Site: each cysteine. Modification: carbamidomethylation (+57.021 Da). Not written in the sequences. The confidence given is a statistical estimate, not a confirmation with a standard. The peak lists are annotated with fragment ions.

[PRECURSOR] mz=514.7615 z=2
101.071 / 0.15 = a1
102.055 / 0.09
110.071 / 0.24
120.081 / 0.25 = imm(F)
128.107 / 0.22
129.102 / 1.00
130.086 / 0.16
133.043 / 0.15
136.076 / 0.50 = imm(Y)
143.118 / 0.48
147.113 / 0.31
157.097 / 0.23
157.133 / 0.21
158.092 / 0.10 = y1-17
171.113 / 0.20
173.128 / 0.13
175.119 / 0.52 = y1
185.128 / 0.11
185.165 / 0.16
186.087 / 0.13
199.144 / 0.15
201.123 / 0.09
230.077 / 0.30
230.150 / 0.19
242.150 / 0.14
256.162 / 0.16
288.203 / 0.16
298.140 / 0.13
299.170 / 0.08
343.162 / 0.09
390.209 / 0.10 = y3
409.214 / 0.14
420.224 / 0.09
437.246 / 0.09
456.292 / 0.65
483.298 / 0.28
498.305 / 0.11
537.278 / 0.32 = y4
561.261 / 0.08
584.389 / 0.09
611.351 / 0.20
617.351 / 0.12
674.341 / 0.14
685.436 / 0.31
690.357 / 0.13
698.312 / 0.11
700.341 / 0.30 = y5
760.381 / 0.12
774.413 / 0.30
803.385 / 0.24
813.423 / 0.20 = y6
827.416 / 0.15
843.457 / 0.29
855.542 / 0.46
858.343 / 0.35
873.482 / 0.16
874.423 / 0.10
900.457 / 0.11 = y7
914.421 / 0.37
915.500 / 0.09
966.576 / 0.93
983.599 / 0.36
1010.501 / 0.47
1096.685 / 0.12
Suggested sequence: QSLYFQSR
Probability: 99%
Formula: C46H69N13O14
Theoretical neutral mass: 1027.5087 Da
Error: -0.2 ppm
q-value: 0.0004
Neutral mass: 1027.508 Da
Order not shown by the fragments: Q6-S7

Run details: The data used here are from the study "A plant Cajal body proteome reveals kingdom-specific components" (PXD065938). Taxonomy: Nicotiana benthamiana. Sample details: material: leaf nuclear fractions and isolated Cajal bodies; extract: fluorescence-activated sorted nuclei and particles, crosslink reversed; method: label-free, Orbitrap Exploris 480, top20 HCD; pooled peak list. Cleavage enzyme: trypsin. The peak lists were processed by MaxQuant, which moves fragments of known charge to their 1+ m/z.